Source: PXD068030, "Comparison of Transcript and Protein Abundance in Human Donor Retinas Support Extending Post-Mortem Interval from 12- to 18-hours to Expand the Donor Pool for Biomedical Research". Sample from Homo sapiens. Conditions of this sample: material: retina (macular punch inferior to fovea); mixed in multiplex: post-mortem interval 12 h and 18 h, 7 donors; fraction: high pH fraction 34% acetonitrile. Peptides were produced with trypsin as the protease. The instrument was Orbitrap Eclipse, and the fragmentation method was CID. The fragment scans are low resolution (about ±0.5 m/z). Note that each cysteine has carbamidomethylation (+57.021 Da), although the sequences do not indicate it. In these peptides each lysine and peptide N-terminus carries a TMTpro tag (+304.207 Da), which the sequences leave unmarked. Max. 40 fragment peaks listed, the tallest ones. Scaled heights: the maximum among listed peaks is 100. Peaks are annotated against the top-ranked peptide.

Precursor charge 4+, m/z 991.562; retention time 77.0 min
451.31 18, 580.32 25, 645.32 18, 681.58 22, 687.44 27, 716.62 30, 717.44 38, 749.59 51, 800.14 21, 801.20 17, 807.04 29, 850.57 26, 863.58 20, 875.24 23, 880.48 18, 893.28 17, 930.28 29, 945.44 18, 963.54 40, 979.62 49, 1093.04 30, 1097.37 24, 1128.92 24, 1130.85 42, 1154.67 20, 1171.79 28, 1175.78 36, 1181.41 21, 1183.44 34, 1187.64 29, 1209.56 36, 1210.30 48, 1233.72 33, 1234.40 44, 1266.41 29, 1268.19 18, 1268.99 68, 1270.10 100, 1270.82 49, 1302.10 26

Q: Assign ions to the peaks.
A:
451.31  y1
580.32  y2
681.58  b9^2
687.44  b4
717.44  y3
749.59  y10^2
800.14  y11^2
807.04  y17^3
850.57  b5
930.28  y20^3
945.44  y5
963.54  y21^3
979.62  b6
1093.04  y24^3 or y14-18^2
1097.37  b15^2
1128.92  b26^3
1130.85  y15^2
1154.67  y26^3
1171.79  b27^3
1175.78  b8
1181.41  y16^2
1183.44  b17^2
1187.64  y27^3
1209.56  y17^2
1233.72  b18^2
1266.41  y18^2
1302.10  y19^2

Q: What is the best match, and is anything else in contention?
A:
1. VVLAYEPVWAIGTGKTATPQQAQEVHEK (confidence 99%)

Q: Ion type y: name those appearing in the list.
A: y1, y2, y3, y5, y10, y11, y15, y16, y17, y18, y19, y20, y21, y26 and y27.

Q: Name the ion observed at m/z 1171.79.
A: The peak at m/z 1171.79 is b27^3: the first 27 residues (VVLAYEPVWAIGTGKTATPQQAQEVHE), charge 3+.

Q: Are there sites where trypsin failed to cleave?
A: No cut occurred after K15, so the count is 1.

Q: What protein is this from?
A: Triosephosphate isomerase (TPI1, P60174), residues 161 to 188.